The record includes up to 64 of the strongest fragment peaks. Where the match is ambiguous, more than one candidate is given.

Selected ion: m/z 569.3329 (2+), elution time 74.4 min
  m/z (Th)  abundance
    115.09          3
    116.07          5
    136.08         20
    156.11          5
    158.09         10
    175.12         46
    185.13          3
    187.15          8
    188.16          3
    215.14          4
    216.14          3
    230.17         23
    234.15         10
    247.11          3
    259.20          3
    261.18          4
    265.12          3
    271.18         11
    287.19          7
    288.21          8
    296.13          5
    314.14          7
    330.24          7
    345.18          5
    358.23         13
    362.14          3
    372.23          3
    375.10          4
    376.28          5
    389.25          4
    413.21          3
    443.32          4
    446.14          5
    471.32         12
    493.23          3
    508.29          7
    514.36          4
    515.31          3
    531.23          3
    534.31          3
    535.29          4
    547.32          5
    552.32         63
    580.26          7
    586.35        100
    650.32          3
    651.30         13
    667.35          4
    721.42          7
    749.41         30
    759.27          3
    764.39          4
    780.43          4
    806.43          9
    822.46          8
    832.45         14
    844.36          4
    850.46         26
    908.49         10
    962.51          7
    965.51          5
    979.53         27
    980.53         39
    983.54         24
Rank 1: [+229.1629]-GALDYTIR
Match probability: 0.99
Competing matches: none in contention
Theoretical neutral mass: 1136.6393 Da
Intensity explained: 66%
Bonds covered: 7 of 7
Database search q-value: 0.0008
Source protein: Citrate lyase acyl carrier protein (Dhaf_4208, B8FTX3)
Precursor neutral mass: 1136.651 Da
Peak annotations:
imm. Y 136.08
y1-NH3 158.09
y1 175.12
int. AL 185.13
int. TI-CO 187.15
int. TI 215.14
intact tag 230.17
int. YT-H2O 247.11
a1 259.20
int. YT 265.12
y2-NH3 271.18
b1 287.19
y2 288.21
a2 330.24
b2 358.23
y3-NH3 372.23
y3 389.25
a3 443.32
b3 471.32
int. LDYT 493.23
y4-H2O 534.31
y4-NH3 535.29
y4 552.32
b4 586.35
y5-NH3 650.32
y5 667.35
a5 721.42
b5 749.41
y6 780.43
a6 822.46
b6-H2O 832.45
b6 850.46

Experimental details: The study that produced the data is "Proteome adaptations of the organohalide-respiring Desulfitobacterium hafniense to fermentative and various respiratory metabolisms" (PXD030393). Derived from Desulfitobacterium hafniense DCB-2. Conditions of this sample: strain: DCB-2; material: cells; extract: OFF-Gel peptide fraction; fraction: 06. Cleavage enzyme: trypsin. MS/MS on Orbitrap Fusion Lumos, fragmentation by HCD.